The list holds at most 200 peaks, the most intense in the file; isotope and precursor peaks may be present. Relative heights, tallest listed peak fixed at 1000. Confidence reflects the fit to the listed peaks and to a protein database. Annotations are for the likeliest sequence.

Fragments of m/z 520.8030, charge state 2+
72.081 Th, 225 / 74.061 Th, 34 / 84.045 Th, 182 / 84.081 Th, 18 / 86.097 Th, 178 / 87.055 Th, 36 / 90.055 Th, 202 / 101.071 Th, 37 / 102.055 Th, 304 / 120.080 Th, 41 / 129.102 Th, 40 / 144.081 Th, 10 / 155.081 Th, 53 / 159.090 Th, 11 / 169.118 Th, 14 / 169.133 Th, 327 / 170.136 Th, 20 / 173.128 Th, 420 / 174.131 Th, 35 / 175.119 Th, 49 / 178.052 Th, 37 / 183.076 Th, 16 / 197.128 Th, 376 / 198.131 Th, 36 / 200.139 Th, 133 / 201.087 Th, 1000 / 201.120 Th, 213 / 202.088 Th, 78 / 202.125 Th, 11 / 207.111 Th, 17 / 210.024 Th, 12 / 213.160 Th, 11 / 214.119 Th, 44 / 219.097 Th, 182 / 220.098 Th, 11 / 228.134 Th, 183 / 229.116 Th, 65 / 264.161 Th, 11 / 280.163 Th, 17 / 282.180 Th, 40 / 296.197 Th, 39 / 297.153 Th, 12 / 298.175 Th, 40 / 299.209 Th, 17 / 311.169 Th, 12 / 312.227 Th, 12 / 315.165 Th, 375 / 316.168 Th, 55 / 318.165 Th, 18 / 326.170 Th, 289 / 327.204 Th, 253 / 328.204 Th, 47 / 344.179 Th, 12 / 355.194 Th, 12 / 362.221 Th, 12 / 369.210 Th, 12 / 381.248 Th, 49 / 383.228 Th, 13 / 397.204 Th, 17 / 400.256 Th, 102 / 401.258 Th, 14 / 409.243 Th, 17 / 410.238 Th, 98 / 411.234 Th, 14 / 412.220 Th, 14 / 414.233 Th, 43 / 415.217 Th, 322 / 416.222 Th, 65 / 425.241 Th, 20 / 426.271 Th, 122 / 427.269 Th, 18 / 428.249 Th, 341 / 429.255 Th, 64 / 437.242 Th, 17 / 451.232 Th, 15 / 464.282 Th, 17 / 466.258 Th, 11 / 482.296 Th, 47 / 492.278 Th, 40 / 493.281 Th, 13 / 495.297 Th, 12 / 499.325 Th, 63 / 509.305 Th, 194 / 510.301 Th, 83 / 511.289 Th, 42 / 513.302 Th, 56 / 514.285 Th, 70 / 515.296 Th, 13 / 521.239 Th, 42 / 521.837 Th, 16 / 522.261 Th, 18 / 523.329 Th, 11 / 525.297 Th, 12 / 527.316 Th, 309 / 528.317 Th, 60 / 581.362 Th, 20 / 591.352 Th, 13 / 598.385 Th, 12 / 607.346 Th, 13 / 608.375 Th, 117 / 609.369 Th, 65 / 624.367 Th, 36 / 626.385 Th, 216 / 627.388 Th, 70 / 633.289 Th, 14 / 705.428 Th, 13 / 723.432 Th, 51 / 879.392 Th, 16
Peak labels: y2-H2O = 201.087, a2 = 173.128, int VP = 197.128, b3 = 315.165, b4 = 428.249, int VP-CO = 169.133, y4 = 415.217, b5 = 527.316, immonium E = 102.055, int PVE = 326.170, int VNI = 327.204, immonium V = 72.081, b6 = 626.385, b2 = 201.120, y1 = 90.055, b5-H2O = 509.305, int NI = 228.134, y2 = 219.097, immonium E-H2O = 84.045, immonium L/I = 86.097, int NI-CO = 200.139, int VNIV = 426.271, b6-H2O = 608.375, a4 = 400.256, b4-H2O = 410.238, y2-H2O isotope = 202.088, y5 = 514.285, b6 isotope = 627.388, y4 isotope = 416.222, int VE = 229.116, b4 isotope = 429.255, a5 = 499.325, b5 isotope = 528.317, b3 isotope = 316.168, b7 = 723.432, int VNI isotope = 328.204, int VN = 214.119, int VVP = 296.197, immonium N = 87.055, int VP isotope = 198.131, a2 isotope = 174.131, a1 = 74.061, int VP-CO isotope = 170.136, int VPVE = 425.241, y3 = 318.165, y4-H2O = 397.204, a4 isotope = 401.258, b7-H2O = 705.428, int IVV = 312.227, b3-H2O = 297.153, b2 isotope = 202.125, y2 isotope = 220.098, int IV = 213.160
Best hit: TVNIVVPVEA
Reliability: 99%
Could also be: none found
Modified residues: none
Formula: C47H81N11O15
Matched intensity: 85%
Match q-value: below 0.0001
Protein: Large ribosomal subunit protein bL27 (rpmA, A0A9R0P377)
Protein positions: 77-86
Taxon: Amycolatopsis mediterranei
Precursor neutral mass: 1039.591 Da
Order taken from the database: T1-V2

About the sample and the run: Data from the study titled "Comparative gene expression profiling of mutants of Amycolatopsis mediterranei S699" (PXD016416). The sample originates from Amycolatopsis mediterranei S699. Sample details: material: cells. Proteins were subjected to digestion with trypsin. Instrument | Q Exactive.